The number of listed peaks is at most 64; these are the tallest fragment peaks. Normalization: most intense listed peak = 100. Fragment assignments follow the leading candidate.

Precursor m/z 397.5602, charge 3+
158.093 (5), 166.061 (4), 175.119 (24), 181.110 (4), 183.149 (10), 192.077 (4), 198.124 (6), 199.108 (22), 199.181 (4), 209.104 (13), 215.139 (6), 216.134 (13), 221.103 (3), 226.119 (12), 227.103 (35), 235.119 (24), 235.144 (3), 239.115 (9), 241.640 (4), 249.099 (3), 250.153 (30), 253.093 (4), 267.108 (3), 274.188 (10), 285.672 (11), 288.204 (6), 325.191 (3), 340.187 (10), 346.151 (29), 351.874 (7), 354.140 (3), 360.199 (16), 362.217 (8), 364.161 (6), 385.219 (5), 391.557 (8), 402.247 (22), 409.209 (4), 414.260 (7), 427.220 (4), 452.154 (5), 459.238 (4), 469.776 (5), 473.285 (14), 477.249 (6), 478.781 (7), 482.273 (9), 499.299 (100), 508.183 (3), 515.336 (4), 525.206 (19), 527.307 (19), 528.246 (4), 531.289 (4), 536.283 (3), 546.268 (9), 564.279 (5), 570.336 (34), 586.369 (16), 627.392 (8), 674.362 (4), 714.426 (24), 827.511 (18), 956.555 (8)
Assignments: 175.119 (y1 +R), 274.188 (y2 +V), 402.247 (y3 +Q), 499.299 (y4 +P), 250.153 (y4²⁺), 627.392 (y5 +K), 714.426 (y6 +S), 827.511 (y7 +L), 414.260 (y7²⁺), 956.555 (y8 +E), 478.781 (y8²⁺), 527.307 (y9²⁺ +P), 351.874 (y9³⁺), 235.119 (b2 +HP), 364.161 (b3 +E), 477.249 (b4 +L), 564.279 (b5 +S), 158.093 (y1-NH3), 385.219 (y3-NH3), 482.273 (y4-NH3), 241.640 (y4-NH3²⁺), 469.776 (y8-H2O²⁺), 346.151 (b3-H2O), 546.268 (b5-H2O), 674.362 (b6-H2O), 536.283 (a5), 391.557 (p-H2O³⁺), 198.124 (PQ-CO internal), 199.108 (PE-CO internal), 216.134 (SK internal), 226.119 (PQ internal), 227.103 (PE internal), 340.187 (PEL internal), 427.220 (PELS internal)
Candidate sequences: {"HPELSKPQVR": "very strong, 99%"}
Modifications: none | Precursor error: +1.7 ppm | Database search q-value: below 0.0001 | Protein: Peptide/opine/nickel uptake family ABC transporter, periplasmic substrate-binding protein (SPO1543, Q5LT71) | Residues: 299-308 | Organism: Ruegeria pomeroyi | Precursor neutral mass: 1189.659 Da | Order not shown by the fragments: none
Likely co-fragmented peptide: THDNGVPIANR, 3+, precursor 398.54. Ions: 239.115 (b2), 354.140 (b3), 360.199 (y3), 473.285 (y4), 525.206 (b5), 570.336 (y5)

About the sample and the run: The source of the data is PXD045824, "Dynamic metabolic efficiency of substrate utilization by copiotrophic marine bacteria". Species in the dataset: Alteromonas macleodii and Ruegeria pomeroyi DSS-3. Recorded for this sample: strain: DSS-3; material: cells; medium: acetate. Digestion protease: trypsin. Spectrometer: Orbitrap Fusion.